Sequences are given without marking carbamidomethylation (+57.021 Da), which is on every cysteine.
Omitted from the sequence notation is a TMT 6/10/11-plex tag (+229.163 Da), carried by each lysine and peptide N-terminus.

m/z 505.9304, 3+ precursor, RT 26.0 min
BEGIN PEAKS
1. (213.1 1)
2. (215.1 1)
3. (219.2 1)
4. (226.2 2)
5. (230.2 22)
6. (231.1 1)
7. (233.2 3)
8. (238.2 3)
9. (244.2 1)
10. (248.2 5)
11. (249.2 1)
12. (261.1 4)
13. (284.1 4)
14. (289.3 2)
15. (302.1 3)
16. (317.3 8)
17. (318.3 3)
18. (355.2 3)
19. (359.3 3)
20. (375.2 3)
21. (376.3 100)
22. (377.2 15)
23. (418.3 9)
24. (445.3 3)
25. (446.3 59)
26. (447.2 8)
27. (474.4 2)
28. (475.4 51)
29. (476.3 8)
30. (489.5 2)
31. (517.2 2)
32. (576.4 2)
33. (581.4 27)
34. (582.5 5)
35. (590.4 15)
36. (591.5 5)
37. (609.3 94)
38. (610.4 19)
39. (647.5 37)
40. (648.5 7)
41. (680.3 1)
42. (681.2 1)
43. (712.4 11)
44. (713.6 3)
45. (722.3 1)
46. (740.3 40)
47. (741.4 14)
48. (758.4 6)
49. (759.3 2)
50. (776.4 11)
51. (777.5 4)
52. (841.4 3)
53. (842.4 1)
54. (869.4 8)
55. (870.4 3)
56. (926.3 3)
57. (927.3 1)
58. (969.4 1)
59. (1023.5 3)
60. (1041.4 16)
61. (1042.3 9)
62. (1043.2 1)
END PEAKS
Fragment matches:
- y1, 376.3
- y2, 475.4
- y2++, 238.2
- y3, 590.4
- y4, 647.5
- y5, 776.4
- b1, 317.3
- b2, 446.3
- b3, 609.3
- b4, 740.3
- b5, 869.4
- b6, 926.3
- b7, 1041.4
- y1-NH3, 359.3
- y5-H2O, 758.4
- y6-H2O++, 445.3
- b7-H2O, 1023.5
- a2, 418.3
- a3, 581.4
- a4, 712.4
- y1 iso1, 377.2
- b2 iso1, 447.2
- y2 iso1, 476.3
- y3 iso1, 591.5
- b3 iso1, 610.4
- y4 iso1, 648.5
- b4 iso1, 741.4
- y5-H2O iso1, 759.3
- y5 iso1, 777.5
- b5 iso1, 870.4
- b6 iso1, 927.3
- b7 iso1, 1042.3
Rank 1: SEYMEGDVK
P(correct): 99%
Monoisotopic mass: 1514.7692 Da
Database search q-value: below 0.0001
Protein match: Aminopeptidase N (Anpep, P97449)
Location: 196-204
Species: Mus musculus
Neutral mass: 1514.769 Da
Order taken from the database: none

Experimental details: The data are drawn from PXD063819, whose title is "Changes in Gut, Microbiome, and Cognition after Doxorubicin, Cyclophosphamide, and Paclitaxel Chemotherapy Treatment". Sample source (organism): Mus musculus. Mice were treated with chemotherapy (doxorubicin, cyclophosphamide and paclitaxel) to relate intestinal inflammation, gut microbiome changes and cognitive changes. Proteins were quantified in one TMT multiplex combining treated and control samples, split into basic-pH super-fractions. The sample was digested using trypsin. Acquired on Orbitrap Eclipse. Low-resolution MS/MS; allow 0.5 m/z on fragment masses.